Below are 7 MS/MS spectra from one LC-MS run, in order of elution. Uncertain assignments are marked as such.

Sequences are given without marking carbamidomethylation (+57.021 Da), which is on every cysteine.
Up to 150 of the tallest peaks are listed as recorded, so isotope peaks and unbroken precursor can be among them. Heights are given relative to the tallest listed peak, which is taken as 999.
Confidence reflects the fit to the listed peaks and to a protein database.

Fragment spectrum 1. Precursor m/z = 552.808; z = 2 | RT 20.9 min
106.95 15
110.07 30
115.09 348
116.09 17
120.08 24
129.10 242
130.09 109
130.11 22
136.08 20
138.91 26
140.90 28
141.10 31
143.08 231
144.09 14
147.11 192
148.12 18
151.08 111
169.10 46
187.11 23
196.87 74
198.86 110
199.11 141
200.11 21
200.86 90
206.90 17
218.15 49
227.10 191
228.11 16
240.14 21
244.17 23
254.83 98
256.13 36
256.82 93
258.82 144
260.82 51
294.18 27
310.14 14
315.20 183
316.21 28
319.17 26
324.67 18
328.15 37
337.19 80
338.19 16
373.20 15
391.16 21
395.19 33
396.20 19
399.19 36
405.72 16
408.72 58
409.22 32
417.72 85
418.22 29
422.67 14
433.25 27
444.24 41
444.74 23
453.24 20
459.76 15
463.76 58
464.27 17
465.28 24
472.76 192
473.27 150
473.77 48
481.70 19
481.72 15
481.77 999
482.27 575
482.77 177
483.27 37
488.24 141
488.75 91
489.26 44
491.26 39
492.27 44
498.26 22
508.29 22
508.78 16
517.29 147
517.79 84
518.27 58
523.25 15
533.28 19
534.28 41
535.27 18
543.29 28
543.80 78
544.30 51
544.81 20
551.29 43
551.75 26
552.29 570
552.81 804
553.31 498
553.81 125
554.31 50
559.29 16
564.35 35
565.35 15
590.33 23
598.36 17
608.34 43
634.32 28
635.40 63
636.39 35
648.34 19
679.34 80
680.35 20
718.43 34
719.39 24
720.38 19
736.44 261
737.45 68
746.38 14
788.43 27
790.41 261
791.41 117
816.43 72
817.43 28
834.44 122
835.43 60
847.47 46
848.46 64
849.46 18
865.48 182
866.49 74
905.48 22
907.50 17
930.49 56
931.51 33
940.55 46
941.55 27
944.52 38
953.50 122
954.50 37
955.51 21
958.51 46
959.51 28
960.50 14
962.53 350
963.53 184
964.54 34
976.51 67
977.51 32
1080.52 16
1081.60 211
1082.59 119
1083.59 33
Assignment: unidentified

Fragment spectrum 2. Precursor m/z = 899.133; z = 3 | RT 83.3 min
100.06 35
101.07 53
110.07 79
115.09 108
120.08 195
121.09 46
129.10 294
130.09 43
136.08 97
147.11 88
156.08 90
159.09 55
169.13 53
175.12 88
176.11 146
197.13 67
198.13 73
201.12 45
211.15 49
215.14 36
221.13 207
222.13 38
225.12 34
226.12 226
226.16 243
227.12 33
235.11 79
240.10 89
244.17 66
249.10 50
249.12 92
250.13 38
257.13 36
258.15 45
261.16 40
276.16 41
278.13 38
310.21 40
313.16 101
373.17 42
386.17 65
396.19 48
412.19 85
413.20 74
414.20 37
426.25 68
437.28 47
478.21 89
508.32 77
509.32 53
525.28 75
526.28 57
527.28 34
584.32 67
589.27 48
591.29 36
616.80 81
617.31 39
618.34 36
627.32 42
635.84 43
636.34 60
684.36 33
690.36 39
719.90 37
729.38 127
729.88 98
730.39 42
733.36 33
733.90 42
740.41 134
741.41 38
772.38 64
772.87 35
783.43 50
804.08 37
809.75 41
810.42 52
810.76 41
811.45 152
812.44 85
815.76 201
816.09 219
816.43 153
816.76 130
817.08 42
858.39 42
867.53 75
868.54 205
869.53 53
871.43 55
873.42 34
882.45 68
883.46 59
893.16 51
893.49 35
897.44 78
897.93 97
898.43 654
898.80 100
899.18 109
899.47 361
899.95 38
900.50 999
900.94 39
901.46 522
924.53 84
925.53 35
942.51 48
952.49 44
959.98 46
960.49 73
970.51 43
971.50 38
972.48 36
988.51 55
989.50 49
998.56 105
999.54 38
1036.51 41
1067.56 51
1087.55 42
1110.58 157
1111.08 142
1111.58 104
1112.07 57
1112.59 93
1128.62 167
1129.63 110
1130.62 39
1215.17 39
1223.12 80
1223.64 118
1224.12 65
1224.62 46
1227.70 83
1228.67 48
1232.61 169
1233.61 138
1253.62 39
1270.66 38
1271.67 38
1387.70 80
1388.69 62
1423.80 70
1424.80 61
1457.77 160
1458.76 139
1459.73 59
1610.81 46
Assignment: FTPQSTLNFTVPKPTAETDDKVEK via the M+2 peak (probable, 90%)
Modified residues: none | Chemical formula: C120H189N29O41 | Calculated mass: 2692.3596 Da | Matched intensity: 27% | Bonds covered: 9 of 23 | Organism: Candida albicans
Assigned peaks:
  101.07 immonium Q
  120.08 immonium F
  121.09 immonium F isotope
  129.10 y1-H2O
  130.09 y1-NH3
  147.11 y1
  221.13 a2
  222.13 a2 isotope
  249.12 b2
  250.13 b2 isotope
  258.15 y2-H2O
  276.16 y2
  616.80 y11^2
  617.31 y11^2 isotope
  618.34 y5
  729.38 y13^2
  729.88 y13^2 isotope
  815.76 y22^3
  816.09 y22^3 isotope
  816.43 y22^3 2nd isotope
  816.76 y22^3 3rd isotope
  871.43 b8-H2O
  959.98 y17^2
  960.49 y17^2 isotope
  972.48 b18-NH3^2
  1036.51 b9
  1110.58 y20^2
  1111.08 y20^2 isotope
  1111.58 y20^2 2nd isotope
  1223.12 y22^2
  1232.61 y11
  1233.61 y11 isotope
  1457.77 y13
  1458.76 y13 isotope

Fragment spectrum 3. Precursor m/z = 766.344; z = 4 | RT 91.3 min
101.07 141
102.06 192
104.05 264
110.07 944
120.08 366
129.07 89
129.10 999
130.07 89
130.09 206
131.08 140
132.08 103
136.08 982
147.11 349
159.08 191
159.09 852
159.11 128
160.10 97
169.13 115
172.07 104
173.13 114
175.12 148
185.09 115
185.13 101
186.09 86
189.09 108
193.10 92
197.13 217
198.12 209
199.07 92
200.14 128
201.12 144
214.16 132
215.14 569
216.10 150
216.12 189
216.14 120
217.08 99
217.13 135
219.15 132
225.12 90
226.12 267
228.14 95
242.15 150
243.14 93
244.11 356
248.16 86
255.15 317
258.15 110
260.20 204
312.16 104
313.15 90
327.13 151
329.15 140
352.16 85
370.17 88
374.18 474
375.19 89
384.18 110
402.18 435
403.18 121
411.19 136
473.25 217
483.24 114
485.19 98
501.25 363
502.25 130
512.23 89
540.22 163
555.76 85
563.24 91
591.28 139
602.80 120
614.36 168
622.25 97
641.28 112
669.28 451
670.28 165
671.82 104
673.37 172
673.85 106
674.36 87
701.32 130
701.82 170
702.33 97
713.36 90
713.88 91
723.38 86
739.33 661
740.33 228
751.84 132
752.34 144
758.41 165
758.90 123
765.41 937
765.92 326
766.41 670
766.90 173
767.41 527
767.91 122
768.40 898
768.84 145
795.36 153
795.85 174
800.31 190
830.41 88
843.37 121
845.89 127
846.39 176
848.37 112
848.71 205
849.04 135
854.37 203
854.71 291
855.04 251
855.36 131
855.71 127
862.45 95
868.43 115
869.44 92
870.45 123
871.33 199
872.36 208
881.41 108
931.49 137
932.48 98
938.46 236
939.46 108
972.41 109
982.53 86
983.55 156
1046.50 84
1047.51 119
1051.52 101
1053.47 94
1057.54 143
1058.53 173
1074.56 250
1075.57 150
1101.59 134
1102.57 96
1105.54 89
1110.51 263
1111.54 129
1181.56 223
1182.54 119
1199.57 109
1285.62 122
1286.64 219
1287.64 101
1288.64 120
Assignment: SAGWVPPSEEEMATSTGYAGDAKPEEEHV via the M+1 peak (confident, 99%)
Modified residues: none | Chemical formula: C131H193N33O50S | Calculated mass: 3060.3295 Da | Matched intensity: 38% | Bonds covered: 14 of 28 | Organism: Candida albicans
Assigned peaks:
  102.06 immonium E
  104.05 immonium M
  110.07 immonium H
  131.08 a2
  136.08 immonium Y
  159.08 b2
  159.09 immonium W
  160.10 immonium W isotope
  216.10 b3
  255.15 y2
  370.17 y6^2
  374.18 a4
  375.19 a4 isotope
  402.18 b4
  403.18 b4 isotope
  411.19 internal PPSE
  473.25 a5
  483.24 b5-H2O
  485.19 internal PEEE
  501.25 b5
  502.25 b5 isotope
  555.76 y10^2
  591.28 y11^2
  622.25 internal PEEEH
  669.28 internal PPSEEE
  670.28 internal PPSEEE isotope
  701.32 y13^2
  701.82 y13^2 isotope
  702.33 y13^2 2nd isotope
  739.33 y6
  740.33 y6 isotope
  751.84 y14^2
  752.34 y14^2 isotope
  795.36 y15^2
  845.89 y16^2
  846.39 y16^2 isotope
  854.37 y24^3
  854.71 y24^3 isotope
  855.04 y24^3 2nd isotope
  881.41 y17^2
  938.46 y8
  939.46 y8 isotope
  1110.51 y10
  1181.56 y11

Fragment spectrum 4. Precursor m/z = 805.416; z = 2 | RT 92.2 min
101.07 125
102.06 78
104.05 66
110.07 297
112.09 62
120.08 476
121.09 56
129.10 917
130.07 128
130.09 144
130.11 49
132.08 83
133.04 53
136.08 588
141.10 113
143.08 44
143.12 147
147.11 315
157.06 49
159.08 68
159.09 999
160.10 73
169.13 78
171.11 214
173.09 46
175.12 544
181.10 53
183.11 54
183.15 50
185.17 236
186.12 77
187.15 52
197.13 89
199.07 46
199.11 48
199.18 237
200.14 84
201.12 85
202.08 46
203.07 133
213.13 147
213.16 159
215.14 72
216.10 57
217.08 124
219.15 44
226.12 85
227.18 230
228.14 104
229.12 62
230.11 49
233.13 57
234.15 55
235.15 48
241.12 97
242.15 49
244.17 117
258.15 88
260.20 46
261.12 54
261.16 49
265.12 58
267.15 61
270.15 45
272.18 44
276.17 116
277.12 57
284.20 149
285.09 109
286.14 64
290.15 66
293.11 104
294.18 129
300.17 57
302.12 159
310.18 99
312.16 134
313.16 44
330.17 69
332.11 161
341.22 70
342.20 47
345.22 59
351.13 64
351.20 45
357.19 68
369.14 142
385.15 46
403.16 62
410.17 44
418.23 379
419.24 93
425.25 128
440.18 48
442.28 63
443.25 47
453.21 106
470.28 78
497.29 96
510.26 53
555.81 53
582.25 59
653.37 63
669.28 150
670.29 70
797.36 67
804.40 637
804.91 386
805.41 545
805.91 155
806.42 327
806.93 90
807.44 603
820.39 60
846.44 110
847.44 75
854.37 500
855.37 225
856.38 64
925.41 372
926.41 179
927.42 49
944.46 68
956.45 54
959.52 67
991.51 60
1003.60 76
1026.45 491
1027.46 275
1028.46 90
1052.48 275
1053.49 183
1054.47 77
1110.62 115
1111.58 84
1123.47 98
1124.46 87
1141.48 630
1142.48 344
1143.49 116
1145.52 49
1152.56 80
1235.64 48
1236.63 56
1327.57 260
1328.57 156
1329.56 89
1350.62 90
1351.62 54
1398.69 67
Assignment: no confident match

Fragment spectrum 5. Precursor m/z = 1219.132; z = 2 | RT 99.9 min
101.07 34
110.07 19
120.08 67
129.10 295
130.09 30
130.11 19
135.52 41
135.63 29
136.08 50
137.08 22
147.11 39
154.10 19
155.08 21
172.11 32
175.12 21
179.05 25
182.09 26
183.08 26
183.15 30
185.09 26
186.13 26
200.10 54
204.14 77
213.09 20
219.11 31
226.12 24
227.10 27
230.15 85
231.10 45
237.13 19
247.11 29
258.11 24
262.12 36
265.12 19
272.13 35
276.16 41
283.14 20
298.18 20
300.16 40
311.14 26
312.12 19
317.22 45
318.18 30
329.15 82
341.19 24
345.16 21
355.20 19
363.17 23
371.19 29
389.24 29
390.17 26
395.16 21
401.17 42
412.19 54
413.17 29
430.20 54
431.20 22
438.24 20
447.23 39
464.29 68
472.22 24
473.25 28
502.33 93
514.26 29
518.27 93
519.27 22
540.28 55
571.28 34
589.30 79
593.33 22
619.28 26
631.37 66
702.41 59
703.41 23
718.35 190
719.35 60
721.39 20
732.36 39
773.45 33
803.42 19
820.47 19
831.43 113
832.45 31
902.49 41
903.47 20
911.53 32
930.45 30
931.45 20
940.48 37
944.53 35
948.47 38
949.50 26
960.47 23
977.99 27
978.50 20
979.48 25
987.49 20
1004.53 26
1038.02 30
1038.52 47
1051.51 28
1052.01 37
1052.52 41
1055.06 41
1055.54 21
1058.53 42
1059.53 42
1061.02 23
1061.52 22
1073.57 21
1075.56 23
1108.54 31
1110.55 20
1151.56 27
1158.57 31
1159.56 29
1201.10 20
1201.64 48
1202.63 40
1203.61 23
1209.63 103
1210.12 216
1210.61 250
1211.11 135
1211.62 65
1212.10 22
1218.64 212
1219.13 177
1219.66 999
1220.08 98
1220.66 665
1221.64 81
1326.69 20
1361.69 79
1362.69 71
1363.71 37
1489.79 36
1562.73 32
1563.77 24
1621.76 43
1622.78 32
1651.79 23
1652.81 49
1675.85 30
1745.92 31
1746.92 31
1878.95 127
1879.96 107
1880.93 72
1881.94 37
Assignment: QAETKPEYKPLSDEVQEFIGK via the M+1 peak (confident, 99%)
Modified residues: none | Chemical formula: C109H170N26O37 | Calculated mass: 2435.2220 Da | Matched intensity: 35% | Bonds covered: 15 of 20 | Organism: Candida albicans
Assigned peaks:
  101.07 a1
  120.08 immonium F
  129.10 y1-H2O
  130.09 y1-NH3
  130.11 y1-H2O isotope
  136.08 immonium Y
  147.11 y1
  172.11 a2
  182.09 b2-H2O
  183.08 b2-NH3
  186.13 y2-H2O
  200.10 b2
  204.14 y2
  298.18 internal PLS
  311.14 b3-H2O
  312.12 b3-NH3
  317.22 y3
  318.18 internal FIG
  329.15 b3
  355.20 internal KPE
  390.17 internal PEY
  412.19 b4-H2O
  413.17 b4-NH3
  430.20 b4
  447.23 internal EFIG
  464.29 y4
  518.27 internal KPEY
  519.27 internal KPEY isotope
  540.28 b5-H2O
  593.33 y5
  721.39 y6
  803.42 y7-NH3
  820.47 y7
  949.50 y8
  977.99 b17-H2O^2
  1051.51 b18-H2O^2
  1058.53 b9-NH3
  1059.53 b9-NH3 isotope
  1075.56 b9
  1108.54 b19-NH3^2
  1110.55 y19-NH3^2
  1151.56 y10
  1209.63 precursor-H2O^2
  1210.12 precursor-NH3^2
  1210.61 precursor-NH3^2 isotope
  1211.11 precursor-NH3^2 2nd isotope
  1211.62 precursor-NH3^2 3rd isotope
  1361.69 y12
  1362.69 y12 isotope
  1489.79 y13
  1878.95 y16
  1879.96 y16 isotope

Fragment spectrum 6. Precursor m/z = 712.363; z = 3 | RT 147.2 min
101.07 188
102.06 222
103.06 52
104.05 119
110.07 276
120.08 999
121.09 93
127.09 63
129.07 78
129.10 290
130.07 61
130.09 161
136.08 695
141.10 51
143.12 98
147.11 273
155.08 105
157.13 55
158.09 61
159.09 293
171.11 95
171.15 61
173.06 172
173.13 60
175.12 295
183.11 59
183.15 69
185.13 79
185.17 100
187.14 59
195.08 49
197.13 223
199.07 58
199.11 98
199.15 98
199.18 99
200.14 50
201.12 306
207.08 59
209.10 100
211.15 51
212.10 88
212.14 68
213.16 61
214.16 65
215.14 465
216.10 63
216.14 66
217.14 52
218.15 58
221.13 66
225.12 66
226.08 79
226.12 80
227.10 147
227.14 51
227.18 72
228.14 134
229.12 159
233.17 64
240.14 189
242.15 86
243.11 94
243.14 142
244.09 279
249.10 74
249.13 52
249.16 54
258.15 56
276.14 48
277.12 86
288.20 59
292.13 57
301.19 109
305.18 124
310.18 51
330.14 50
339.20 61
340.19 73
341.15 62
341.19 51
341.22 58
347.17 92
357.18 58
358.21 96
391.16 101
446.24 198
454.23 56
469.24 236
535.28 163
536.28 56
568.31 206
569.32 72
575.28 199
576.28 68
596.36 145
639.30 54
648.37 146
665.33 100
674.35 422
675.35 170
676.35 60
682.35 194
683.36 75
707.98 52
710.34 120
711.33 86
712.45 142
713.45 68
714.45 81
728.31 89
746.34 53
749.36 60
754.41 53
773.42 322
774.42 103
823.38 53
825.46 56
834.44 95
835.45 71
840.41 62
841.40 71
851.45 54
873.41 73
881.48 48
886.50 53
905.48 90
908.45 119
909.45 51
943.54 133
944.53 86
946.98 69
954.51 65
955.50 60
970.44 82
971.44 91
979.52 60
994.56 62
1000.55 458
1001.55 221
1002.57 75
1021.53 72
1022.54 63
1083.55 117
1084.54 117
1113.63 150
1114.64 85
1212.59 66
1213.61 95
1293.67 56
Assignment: ELFENAHFIQAWLTESAK via the M+1 peak (probable, 90%)
Modified residues: none | Chemical formula: C99H144N24O29 | Calculated mass: 2133.0531 Da | Matched intensity: 29% | Bonds covered: 8 of 17 | Organism: Candida albicans
Assigned peaks:
  101.07 immonium Q
  102.06 a1
  110.07 immonium H
  120.08 immonium F
  121.09 immonium F isotope
  129.10 y1-H2O
  130.09 y1-NH3
  147.11 y1
  159.09 immonium W
  200.14 y2-H2O
  201.12 y2-NH3
  209.10 y4-NH3^2
  215.14 a2
  216.14 a2 isotope
  218.15 y2
  225.12 b2-H2O
  243.14 b2
  305.18 y3
  391.16 internal FEN
  535.28 y5
  536.28 y5 isotope
  648.37 y6
  823.38 b7-H2O
  834.44 y7
  835.45 y7 isotope
  905.48 y8
  970.44 b8-H2O
  971.44 b8-NH3

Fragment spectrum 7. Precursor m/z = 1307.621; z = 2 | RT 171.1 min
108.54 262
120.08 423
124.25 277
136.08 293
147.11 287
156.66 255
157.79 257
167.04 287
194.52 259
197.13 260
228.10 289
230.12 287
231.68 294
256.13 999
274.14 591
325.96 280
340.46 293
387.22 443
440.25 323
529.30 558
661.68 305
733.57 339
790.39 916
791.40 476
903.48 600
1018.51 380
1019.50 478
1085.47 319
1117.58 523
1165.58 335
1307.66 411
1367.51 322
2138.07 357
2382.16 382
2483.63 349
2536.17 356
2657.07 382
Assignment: SSVIAAMENCGFEVVDISENELAK via the M+2 peak (likely, 75%); alternatively SSVIAAMEN(+0.98)CGFEVVDISENELAK via the M+1 peak (unlikely, 15%)
The extra dalton could be deamidation or an isotope peak.
Organism: Candida albicans
Assigned peaks, assuming the first:
  120.08 immonium F
  147.11 y1
  256.13 b3-H2O
  274.14 b3
  387.22 b4
  440.25 b5-H2O
  529.30 b6
  790.39 y7
  903.48 y8
  1018.51 y9
  1117.58 y10

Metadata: The sample was prepared from Candida albicans. Experimental condition: material: isolated mitochondria; extract: FASP trypsin digest. The digest was prepared with trypsin. Note that the data were acquired on LTQ Orbitrap Elite with HCD fragmentation.